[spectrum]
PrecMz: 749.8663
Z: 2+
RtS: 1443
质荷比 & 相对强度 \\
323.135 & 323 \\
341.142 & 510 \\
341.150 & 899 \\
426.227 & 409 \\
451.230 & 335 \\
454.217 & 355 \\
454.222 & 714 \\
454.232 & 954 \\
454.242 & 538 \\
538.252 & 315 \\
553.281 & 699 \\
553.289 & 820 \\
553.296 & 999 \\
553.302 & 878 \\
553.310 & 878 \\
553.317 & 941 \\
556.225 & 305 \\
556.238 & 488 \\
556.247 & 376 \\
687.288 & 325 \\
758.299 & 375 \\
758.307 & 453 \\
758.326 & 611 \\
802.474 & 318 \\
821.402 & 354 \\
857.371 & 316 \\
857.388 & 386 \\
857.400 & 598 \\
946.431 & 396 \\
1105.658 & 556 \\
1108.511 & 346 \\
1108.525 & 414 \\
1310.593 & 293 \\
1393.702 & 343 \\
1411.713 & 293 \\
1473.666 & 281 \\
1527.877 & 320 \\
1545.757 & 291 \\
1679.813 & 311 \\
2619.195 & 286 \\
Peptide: DPQLVPGGGASEMAVA
Conf.: very likely
Chemical formula: C63H103N17O23S; Monoisotopic mass: 1497.7133 Da; Precursor mass error: +3.1 ppm; Intensity explained: 22%; Species: Homo sapiens
Matched peaks:
323.135,b3-H2O
341.142,b3
454.232,b4
553.296,b5
821.402,b9
946.431,y11
1108.525,b12
1310.593,b14

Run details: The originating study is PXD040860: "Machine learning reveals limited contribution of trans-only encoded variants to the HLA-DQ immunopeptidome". The sample under study is from Homo sapiens. The sample: run type: fraction series; strain: IHW09090; material: HLA-homozygous B lymphoblastoid cells; medium: RPMI with 15% fetal bovine serum and sodium pyruvate; extract: HLA-DQ-bound peptides (SPVL3 antibody affinity eluate); fraction: RP-HPLC fraction 21. Digestion protocol: none (no protease). Run on TripleTOF 5600.